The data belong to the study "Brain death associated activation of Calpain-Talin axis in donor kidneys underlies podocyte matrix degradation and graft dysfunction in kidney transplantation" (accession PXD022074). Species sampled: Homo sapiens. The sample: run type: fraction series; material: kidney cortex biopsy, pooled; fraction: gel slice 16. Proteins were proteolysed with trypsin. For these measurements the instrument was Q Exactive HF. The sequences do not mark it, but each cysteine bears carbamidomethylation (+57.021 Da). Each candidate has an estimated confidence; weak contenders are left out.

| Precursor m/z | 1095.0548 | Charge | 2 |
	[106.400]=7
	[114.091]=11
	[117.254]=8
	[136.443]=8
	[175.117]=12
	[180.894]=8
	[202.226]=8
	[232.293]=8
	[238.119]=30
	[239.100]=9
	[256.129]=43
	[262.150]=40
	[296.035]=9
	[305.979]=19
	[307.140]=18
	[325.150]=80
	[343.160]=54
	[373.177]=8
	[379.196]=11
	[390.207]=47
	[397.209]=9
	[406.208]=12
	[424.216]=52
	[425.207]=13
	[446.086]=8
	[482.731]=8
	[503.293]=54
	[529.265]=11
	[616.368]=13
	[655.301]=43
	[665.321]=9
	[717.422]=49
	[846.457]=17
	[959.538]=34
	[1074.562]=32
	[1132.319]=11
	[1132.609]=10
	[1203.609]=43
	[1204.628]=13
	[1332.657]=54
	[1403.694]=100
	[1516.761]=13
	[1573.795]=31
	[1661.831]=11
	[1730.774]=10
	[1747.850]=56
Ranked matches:
1. [Acetyl]-VNSVSSGLAEEDLETLLQSR	very likely
Monoisotopic mass: 2188.0859 Da | Mass error: +4.2 ppm | Intensity explained: 82% | Bond coverage: 18 of 19 | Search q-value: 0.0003 | Source protein: Citramalyl-CoA lyase, mitochondrial (CLYBL, Q8N0X4) | Residues: 108-127 | Residues the ladder does not order: V1-N2
What each peak is: a1 (114.091), y1 (175.117), b2-H2O (238.119), b2-NH3 (239.100), b2 (256.129), y2 (262.150), b3-H2O (325.150), b3 (343.160), y3-NH3 (373.177), y3 (390.207), b4-H2O (424.216), b4-NH3 (425.207), y4 (503.293), b5 (529.265), y5 (616.368), b7-H2O (655.301), y6 (717.422), y7 (846.457), y8 (959.538), y9 (1074.562), y10 (1203.609), y11 (1332.657), y12 (1403.694), y13 (1516.761), y14 (1573.795), y16 (1747.850)